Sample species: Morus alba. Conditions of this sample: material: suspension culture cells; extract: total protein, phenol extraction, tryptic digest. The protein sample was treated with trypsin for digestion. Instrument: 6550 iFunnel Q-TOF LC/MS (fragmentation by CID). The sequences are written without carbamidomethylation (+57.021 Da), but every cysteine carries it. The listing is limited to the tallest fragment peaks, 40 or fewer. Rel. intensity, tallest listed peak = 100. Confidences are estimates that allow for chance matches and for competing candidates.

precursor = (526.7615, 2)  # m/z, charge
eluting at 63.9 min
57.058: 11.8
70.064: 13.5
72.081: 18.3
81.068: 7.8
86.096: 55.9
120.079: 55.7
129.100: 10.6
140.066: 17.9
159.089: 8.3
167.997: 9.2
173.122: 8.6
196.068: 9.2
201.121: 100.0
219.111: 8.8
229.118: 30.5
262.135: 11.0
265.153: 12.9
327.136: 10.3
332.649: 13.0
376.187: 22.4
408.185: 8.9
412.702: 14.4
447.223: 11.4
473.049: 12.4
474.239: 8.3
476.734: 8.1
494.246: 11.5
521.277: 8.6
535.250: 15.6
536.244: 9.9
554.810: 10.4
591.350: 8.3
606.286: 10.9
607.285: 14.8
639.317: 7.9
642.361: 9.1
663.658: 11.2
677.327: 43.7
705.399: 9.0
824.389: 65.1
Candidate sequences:
  DLFAASWDK, probable
Modified residues: none
Calculated monoisotopic mass: 1051.4975 Da
Matched intensity: 62%
Bond coverage: 5 of 8
Observed mass: 1051.508 Da
Order taken from the database: D1-L2, S6-W7, D8-K9
Identified fragments:
57.058: 11.8 [?]
70.064: 13.5 [?]
72.081: 18.3 [?]
81.068: 7.8 [?]
86.096: 55.9 [imm(L/I)]
120.079: 55.7 [imm(F)]
129.100: 10.6 [y1-18]
140.066: 17.9 [?]
159.089: 8.3 [?]
167.997: 9.2 [?]
173.122: 8.6 [?]
196.068: 9.2 [?]
201.121: 100.0 [a2]
219.111: 8.8 [internal FA]
229.118: 30.5 [b2]
262.135: 11.0 [y2]
265.153: 12.9 [?]
327.136: 10.3 [?]
332.649: 13.0 [?]
376.187: 22.4 [b3]
408.185: 8.9 [?]
412.702: 14.4 [y7^2+]
447.223: 11.4 [b4]
473.049: 12.4 [?]
474.239: 8.3 [?]
476.734: 8.1 [?]
494.246: 11.5 [?]
521.277: 8.6 [?]
535.250: 15.6 [y4]
536.244: 9.9 [?]
554.810: 10.4 [?]
591.350: 8.3 [?]
606.286: 10.9 [y5]
607.285: 14.8 [?]
639.317: 7.9 [?]
642.361: 9.1 [?]
663.658: 11.2 [?]
677.327: 43.7 [y6]
705.399: 9.0 [?]
824.389: 65.1 [y7]